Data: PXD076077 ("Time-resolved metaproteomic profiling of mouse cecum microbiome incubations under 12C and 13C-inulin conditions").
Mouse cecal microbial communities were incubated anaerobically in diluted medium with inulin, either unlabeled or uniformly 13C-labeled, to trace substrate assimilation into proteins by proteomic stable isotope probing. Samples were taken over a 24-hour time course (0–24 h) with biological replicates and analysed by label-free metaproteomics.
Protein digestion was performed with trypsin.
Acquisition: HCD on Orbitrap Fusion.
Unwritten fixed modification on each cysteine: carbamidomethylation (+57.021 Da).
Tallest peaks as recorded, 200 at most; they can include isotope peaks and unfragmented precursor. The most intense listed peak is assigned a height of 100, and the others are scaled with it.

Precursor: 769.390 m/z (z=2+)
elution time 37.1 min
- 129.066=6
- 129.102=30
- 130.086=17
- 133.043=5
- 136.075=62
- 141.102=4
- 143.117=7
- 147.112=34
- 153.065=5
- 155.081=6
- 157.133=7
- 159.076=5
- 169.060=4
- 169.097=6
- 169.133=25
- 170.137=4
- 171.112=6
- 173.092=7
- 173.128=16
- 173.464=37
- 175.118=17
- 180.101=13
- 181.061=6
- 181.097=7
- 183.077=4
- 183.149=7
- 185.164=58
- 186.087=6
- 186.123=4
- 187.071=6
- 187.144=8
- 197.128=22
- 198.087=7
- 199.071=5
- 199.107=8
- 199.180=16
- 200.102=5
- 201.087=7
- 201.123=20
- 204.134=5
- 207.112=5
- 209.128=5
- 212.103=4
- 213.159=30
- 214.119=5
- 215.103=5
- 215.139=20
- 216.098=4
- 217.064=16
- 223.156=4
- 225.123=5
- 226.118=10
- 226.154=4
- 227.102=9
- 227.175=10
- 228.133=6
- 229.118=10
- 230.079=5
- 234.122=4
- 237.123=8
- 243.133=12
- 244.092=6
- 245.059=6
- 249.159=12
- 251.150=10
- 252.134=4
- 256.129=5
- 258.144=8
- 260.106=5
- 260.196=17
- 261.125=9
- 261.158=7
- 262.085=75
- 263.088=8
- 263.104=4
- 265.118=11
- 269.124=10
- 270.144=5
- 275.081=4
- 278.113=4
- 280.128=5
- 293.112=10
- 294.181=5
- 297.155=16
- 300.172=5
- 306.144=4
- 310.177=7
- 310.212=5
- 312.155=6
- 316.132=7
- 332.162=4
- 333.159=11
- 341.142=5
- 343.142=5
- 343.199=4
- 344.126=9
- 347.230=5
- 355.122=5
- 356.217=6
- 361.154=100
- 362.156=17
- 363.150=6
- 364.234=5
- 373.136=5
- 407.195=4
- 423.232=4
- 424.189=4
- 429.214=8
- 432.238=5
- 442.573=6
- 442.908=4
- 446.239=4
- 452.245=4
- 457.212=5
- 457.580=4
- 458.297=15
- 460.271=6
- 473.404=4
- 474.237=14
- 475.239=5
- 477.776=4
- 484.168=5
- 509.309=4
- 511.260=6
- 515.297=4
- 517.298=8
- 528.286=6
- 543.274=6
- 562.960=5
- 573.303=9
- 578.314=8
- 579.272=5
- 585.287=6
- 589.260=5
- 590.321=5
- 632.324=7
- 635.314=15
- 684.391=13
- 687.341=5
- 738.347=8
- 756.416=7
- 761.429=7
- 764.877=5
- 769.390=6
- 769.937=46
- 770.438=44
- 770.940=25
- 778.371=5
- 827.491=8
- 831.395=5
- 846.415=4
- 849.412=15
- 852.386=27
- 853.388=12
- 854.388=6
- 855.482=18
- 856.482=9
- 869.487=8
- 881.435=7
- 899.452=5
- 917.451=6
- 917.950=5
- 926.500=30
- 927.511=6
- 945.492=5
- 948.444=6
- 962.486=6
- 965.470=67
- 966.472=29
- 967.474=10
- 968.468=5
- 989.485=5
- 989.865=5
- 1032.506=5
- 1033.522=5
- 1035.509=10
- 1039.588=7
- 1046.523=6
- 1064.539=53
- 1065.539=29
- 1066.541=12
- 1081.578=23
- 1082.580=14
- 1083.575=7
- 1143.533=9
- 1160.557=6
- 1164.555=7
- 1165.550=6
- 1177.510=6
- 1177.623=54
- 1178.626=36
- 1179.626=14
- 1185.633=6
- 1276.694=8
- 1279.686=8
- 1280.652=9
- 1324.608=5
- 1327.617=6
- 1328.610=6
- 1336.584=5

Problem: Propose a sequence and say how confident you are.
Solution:
#1 M[Oxidation]NVLVINCGSSSLK - 99%

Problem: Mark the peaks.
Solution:
y1-H2O 129.102
y1-NH3 130.086
immonium C(cam) 133.043
y1 147.112
b2-CH4SO 198.087
b2-NH3 245.059
y2 260.196
b2 262.085
b2 13C 263.088
b3-CH4SO 297.155
a3 333.159
b3-H2O 343.142
b3-NH3 344.126
y3 347.230
b3 361.154
b3 13C 362.156
a4 446.239
b4-NH3 457.212
b4 474.237
b4 13C 475.239
b5-CH4SO 509.309
b5 573.303
y6 578.314
y7 738.347
p++ 769.390
y8 852.386
y8 13C 853.388
y8 13C2 854.388
y9-NH3 948.444
y9 965.470
y9 13C 966.472
y9 13C2 967.474
y10-H2O 1046.523
y10 1064.539
y10 13C 1065.539
y10 13C2 1066.541
y11 1177.623
y11 13C 1178.626
y11 13C2 1179.626
y12 1276.694

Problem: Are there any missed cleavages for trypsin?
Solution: No missed sites.